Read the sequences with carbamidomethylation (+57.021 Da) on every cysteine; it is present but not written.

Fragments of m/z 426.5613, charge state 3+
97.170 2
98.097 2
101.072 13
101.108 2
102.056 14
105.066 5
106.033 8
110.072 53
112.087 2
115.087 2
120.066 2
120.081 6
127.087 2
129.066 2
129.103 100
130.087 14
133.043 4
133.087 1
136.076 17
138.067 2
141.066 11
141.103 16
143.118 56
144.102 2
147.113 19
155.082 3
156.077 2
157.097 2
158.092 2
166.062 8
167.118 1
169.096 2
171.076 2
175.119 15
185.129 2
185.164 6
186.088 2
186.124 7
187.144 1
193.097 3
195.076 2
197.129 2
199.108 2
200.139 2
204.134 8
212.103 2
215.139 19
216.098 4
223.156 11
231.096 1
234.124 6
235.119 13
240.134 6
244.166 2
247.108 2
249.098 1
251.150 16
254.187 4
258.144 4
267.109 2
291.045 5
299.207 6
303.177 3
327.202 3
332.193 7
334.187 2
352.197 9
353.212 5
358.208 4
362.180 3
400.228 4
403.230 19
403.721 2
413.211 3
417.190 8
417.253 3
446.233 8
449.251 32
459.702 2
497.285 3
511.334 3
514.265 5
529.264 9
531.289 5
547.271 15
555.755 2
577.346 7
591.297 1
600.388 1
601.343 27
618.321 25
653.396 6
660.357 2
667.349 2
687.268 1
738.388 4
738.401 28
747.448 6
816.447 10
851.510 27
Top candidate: KTSETLSQAGQK
Chance of being right: 0.99
Molecular formula: C52H92N16O21; Monoisotopic mass: 1276.6623 Da; Precursor mass error: -0.2 ppm; Cleavages seen: 6 of 11; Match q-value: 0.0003; From protein: Tumor protein D52 (Tpd52, Q62393); Protein's organism: Mus musculus; Observed mass: 1276.662 Da; Order not fixed by the main ion series: K1-T5, G10-Q11
Peak identities:
  147.113 y1 +K
  332.193 y3 +GQ
  403.230 y4 +A
  531.289 y5 +Q
  618.321 y6 +S
  547.271 b5
  660.357 b6 +L
  129.103 y1-H2O
  130.087 y1-NH3
  258.144 y2-NH3
  514.265 y5-NH3
  529.264 b5-H2O
  101.108 a1
  101.072 immonium Q
  102.056 immonium E

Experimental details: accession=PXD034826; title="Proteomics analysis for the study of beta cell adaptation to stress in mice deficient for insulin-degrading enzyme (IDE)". The sample was taken from Mus musculus. Sample conditions: strain: NOD; material: pancreatic islets. The protein sample was treated with trypsin for digestion. Instrument of acquisition: timsTOF. Note that fragments of known charge are reported as if singly charged.